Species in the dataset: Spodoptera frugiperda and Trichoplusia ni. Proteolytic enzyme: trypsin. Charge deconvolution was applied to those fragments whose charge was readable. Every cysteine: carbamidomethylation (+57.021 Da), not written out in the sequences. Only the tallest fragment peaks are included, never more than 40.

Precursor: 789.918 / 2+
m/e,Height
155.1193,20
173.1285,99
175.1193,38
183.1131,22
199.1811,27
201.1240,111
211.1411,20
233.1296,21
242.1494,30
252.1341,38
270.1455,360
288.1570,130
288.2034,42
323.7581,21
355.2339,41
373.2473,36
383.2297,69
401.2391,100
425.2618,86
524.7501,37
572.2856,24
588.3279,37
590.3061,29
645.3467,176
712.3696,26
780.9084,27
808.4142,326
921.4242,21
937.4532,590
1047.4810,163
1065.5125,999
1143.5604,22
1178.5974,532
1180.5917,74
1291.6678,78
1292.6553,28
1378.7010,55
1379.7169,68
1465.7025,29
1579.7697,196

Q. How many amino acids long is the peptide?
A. 13 residues.

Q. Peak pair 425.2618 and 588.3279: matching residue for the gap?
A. They sit 163.0661 apart, and that matches tyrosine (Y) (residue mass 163.0633).

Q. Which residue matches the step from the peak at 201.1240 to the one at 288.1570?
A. Here the gap is 87.0330, a match for serine (S) with its residue mass of 87.0320.

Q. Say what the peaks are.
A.
* 173.1285 = a2
* 175.1193 = y1
* 183.1131 = b2-18
* 201.1240 = b2
* 242.1494 = int LQ
* 270.1455 = b3-18
* 288.1570 = b3
* 288.2034 = y2
* 355.2339 = int LLQ
* 373.2473 = a4
* 383.2297 = b4-18
* 401.2391 = b4
* 425.2618 = y3
* 524.7501 = y8-17^2
* 588.3279 = y4
* 645.3467 = y5
* 780.9084 = precursor-18^2
* 808.4142 = y6
* 937.4532 = y7
* 1065.5125 = y8
* 1178.5974 = y9
* 1291.6678 = y10
* 1378.7010 = y11

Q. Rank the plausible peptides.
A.
  ISSLLQEYGYHLR, 99%

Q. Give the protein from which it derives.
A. DNA-directed RNA polymerase subunit beta (LOC118273727, A0A2H1WJP6, Spodoptera frugiperda), residues 1012 to 1024; it is shared, with other genes numbering 1.

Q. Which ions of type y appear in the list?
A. y1, y2, y3, y4, y5, y6, y7, y8, y9, y10 and y11.